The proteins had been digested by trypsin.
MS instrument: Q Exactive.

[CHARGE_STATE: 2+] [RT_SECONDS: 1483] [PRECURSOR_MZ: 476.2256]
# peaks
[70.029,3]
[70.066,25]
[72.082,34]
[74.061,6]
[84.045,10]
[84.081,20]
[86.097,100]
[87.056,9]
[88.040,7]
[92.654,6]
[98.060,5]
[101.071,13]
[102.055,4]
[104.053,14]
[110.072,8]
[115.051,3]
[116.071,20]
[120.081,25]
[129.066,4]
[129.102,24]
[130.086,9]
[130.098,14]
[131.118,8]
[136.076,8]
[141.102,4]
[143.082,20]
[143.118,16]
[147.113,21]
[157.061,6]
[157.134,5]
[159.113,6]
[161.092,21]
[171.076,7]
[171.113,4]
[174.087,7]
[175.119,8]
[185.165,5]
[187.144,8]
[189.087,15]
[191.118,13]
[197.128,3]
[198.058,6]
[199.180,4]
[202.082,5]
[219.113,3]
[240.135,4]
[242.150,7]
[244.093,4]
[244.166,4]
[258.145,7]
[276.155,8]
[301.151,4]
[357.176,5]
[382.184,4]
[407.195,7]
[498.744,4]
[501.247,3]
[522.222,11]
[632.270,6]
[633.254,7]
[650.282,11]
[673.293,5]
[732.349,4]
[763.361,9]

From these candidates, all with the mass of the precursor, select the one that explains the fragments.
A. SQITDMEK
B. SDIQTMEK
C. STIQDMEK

C fits best.

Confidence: 0.99
Peak labels: 147.113 y(1), 276.155 y(2), 407.195 y(3), 522.222 y(4), 650.282 y(5), 763.361 y(6), 382.184 y(6)²⁺, 189.087 b(2), 129.102 y(1)-H2O, 130.086 y(1)-NH3, 258.145 y(2)-H2O, 632.270 y(5)-H2O, 633.254 y(5)-NH3, 171.076 b(2)-H2O, 161.092 a(2), 357.176 internal IQD, 74.061 T immonium, 84.045 E-H2O immonium, 84.081 K-NH3 immonium, 86.097 L/I immonium, 88.040 D immonium, 101.071 Q immonium, 102.055 E immonium, 104.053 M immonium